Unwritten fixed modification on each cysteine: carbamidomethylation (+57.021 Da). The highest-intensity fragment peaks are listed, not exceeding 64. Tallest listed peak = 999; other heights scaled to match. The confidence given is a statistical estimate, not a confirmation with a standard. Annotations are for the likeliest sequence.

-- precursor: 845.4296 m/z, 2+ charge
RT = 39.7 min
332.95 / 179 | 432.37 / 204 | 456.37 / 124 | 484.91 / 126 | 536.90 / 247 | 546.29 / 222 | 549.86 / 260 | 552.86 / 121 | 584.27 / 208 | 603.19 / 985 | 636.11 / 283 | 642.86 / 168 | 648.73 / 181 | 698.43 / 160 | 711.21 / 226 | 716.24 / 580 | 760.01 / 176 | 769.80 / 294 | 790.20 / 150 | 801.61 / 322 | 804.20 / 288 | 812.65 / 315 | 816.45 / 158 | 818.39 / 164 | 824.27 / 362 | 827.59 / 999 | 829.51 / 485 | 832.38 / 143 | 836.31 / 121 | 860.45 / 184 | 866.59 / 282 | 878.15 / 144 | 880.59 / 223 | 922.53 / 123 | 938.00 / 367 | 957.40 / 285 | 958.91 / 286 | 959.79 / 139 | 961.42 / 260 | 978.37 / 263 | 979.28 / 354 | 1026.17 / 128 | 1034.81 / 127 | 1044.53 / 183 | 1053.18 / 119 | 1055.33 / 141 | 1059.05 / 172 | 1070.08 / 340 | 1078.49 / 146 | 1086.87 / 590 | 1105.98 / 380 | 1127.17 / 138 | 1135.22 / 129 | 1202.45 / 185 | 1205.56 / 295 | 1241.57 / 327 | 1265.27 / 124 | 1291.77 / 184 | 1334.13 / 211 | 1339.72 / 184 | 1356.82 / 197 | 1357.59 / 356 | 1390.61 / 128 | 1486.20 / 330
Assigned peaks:
546.29	y5
584.27	b6
603.19	y6
716.24	y7
829.51	y8
836.31	prec-H2O²⁺
957.40	b9-NH3
1205.56	y11
1357.59	b13
Candidate: ANVAEVM[+31.9898]NIIGNVEGK, probability 90%
PTMs: dioxidation on M7 | Matched intensity: 22% | Bond coverage: 7 of 15 | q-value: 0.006 | Organism: Trichococcus patagoniensis

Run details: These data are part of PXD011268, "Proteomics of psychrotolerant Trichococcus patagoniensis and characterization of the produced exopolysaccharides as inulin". The origin of the sample is Trichococcus patagoniensis. Sample details: strain: DSM 18806T; material: cells; treatment: growth at 0 °C; extract: French press lysate, in-gel tryptic digest; fraction: gel slice d. Peptides were produced with trypsin as the protease. Run on LTQ Orbitrap, fragmented with CID. Fragment masses are of low resolution, good to about 0.5 m/z.